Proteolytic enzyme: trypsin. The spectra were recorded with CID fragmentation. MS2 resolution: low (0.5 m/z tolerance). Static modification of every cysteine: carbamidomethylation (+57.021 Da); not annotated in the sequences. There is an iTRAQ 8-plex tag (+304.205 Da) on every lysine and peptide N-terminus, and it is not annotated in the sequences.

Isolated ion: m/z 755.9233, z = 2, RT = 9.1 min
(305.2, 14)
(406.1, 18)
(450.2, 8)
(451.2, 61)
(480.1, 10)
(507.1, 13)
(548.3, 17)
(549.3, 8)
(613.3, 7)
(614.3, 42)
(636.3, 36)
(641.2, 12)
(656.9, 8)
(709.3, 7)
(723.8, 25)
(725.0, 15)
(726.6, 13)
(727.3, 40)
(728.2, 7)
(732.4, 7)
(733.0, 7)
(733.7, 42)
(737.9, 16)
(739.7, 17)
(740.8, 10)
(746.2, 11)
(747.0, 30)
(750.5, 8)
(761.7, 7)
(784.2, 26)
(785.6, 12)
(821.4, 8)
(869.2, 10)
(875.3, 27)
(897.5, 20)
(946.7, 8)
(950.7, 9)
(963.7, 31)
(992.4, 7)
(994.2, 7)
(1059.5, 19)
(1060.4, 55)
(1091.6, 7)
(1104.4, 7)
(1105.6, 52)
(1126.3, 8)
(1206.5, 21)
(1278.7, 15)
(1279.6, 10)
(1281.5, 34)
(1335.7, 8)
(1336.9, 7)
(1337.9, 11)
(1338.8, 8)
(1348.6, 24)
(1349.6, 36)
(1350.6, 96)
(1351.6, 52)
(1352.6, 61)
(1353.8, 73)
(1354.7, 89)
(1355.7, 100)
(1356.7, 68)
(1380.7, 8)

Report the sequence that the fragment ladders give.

The precursor ion (m/z 755.9233, charge 2+) has a neutral mass of 1509.832 Da.

Start at 19.018 (water plus a proton) and follow the y series from the C-terminus:
y1 451.2: +432.2 = K(+304.21)
y2 614.3: +163.1 = Y
y4 875.3: +261.0 = a gap, perhaps C(+57.02) + T, or F + N, or M(+15.99) + N
y6 1105.6: +230.3 = a gap, perhaps D + D, or E + T, or M + V
Remainder from the last y ion to MH+: 405.2 = T with the terminal +304.21

b series (read from the N-terminus; start 1.007, a proton):
b1 406.1: +405.1 = T with the terminal +304.21
b2 507.1: +101.0 = T
b3 636.3: +129.2 = E
b4 750.5: +114.2 = N
b5 897.5: +147.0 = F
b6 1060.4: +162.9 = Y
Step from the last b ion to MH+ less water: 432.4 = K(+304.21)

For the matched peptide, TTENFYK, the calculated mass is 1509.829 Da.

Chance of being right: 98%
Assigned peaks: 451.2 is y1 | 1060.4 is b6 | 1105.6 is y6 | 614.3 is y2 | 636.3 is b3 | 747.0 is precursor-H2O^2 | 875.3 is y4 | 897.5 is b5 | 406.1 is b1 | 507.1 is b2 | 750.5 is b4 | 732.4 is b4-H2O